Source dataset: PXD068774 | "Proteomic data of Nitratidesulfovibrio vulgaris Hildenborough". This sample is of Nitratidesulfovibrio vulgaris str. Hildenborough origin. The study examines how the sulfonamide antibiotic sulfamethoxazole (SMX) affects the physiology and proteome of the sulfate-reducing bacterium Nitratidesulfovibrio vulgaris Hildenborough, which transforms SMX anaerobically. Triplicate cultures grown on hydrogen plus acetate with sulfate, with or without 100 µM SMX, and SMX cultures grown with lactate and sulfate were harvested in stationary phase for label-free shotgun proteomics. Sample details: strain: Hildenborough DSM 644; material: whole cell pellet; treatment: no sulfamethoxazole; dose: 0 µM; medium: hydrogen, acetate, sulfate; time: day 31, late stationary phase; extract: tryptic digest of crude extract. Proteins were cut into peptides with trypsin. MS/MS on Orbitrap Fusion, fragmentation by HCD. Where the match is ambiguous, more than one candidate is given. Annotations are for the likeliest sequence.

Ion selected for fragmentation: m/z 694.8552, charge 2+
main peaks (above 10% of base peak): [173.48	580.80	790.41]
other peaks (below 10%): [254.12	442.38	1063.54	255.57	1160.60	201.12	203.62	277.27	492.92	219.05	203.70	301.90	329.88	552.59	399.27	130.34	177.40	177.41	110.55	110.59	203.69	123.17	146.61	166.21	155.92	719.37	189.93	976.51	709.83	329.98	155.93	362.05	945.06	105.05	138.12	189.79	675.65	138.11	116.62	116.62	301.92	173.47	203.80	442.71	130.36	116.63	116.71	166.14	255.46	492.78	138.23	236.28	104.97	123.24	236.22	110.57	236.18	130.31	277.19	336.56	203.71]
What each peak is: 719.37 y8, 790.41 y9 +A, 976.51 y11 +SV, 1063.54 y12 +S, 1160.60 y13 +P, 580.80 y13^2+, 201.12 a2
Hits:
- DIPSSVAQGSAAASK (prob. 90%)
Theoretical neutral mass: 1387.6943 Da | Precursor mass error: +1.1 ppm | From protein: Heterodisulfide reductase, A subunit (hdrA, Q729E9) | Organism: Nitratidesulfovibrio vulgaris | Observed mass: 1387.696 Da